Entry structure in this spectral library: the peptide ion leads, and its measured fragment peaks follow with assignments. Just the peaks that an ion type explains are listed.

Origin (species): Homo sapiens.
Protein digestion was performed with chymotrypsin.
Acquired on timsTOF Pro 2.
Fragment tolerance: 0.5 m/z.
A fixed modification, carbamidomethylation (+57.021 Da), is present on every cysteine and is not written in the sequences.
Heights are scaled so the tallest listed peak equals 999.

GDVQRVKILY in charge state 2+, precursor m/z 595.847
295.20;233 y2 | 408.28;71 y3 | 448.80;587 b8 2+ | 505.34;736 b9 2+ | 509.85;111 y8 2+ |
556.30;293 b5 | 557.31;97 b5 13C | 627.38;140 a6 | 638.34;59 b6-NH3 | 655.37;416 b6 |
656.37;95 b6 13C | 783.46;999 b7 | 784.46;282 b7 13C | 791.52;60 y6 | 868.54;124 a8 |
878.52;76 b8-H2O | 896.53;779 b8 | 897.53;235 b8 13C | 919.57;100 y7 | 1009.61;63 b9
Posterior probability: 99%

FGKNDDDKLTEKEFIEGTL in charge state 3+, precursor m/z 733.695
290.21;110 y3 | 419.24;234 y4 | 517.28;232 b9 2+ | 532.32;119 y5 | 632.31;81 b11 2+ |
677.31;172 b6 | 678.31;75 b6 13C | 679.37;90 y6 | 690.35;667 b18 3+ | 727.71;999 precursor-H2O 3+ |
760.88;60 b13 2+ | 761.91;109 y13 2+ | 834.41;67 b14 2+ | 890.94;167 b15 2+ | 920.42;97 b8 |
933.95;106 y16 2+ | 955.47;320 b16 2+ | 984.47;191 b17 2+ | 1034.99;178 b18 2+
Posterior probability: 99%

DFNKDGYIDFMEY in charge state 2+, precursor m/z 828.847
293.14;654 y2-H2O | 424.19;269 y3-H2O | 442.19;265 y3 | 505.26;227 b4 | 534.77;161 b9 2+ |
589.25;444 y4 | 608.29;746 b10 2+ | 620.28;199 b5 | 673.81;213 b11 2+ | 704.27;174 y5 |
738.32;662 b12 2+ | 817.35;204 y6 | 840.35;204 b7 | 953.43;999 b8 | 954.44;281 b8 13C |
1068.44;859 b9 | 1069.45;360 b9 13C | 1215.51;351 b10 | 1216.50;235 b10 13C
Posterior probability: 99%